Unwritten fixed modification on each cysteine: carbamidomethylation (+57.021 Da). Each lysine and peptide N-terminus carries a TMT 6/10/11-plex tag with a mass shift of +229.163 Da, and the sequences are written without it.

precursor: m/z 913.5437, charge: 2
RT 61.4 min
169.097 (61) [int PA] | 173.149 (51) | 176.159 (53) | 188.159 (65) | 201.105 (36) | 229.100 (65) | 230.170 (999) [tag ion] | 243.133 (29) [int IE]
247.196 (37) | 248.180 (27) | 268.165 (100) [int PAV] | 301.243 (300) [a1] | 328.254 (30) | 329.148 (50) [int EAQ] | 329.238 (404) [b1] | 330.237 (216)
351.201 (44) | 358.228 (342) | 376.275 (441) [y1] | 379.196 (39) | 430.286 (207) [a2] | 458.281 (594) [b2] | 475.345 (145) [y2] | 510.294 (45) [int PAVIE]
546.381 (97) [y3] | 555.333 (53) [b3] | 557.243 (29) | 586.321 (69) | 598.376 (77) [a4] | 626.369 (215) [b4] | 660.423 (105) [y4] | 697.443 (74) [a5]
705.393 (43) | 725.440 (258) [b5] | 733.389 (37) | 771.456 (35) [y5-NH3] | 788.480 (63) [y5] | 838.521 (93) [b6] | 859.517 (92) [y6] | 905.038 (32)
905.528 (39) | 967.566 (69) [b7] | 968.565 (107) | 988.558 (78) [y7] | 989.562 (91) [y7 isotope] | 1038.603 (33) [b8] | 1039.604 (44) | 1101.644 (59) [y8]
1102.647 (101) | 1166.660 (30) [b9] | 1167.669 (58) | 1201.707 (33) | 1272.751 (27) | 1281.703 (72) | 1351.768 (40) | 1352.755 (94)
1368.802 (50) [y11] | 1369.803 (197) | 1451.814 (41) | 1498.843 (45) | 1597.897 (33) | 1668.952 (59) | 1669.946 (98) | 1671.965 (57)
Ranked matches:
#1 VEPAVIEAQNAVK | secure
PTMs: only the fixed ones | Chemical formula: C76[13C]8H142N18[15N]2O24 | Calculated monoisotopic mass: 1825.0715 Da | Explained intensity: 68% | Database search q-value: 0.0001 | Observed mass: 1825.073 Da

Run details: Organisms in this study: Homo sapiens and Mus musculus. Conditions of this sample: method: TMT isobaric labelling, high pH reversed-phase fractionation, nanoLC-MS/MS DDA; fraction: fraction 11. Digest: trypsin. The peptide ions were fragmented by HCD.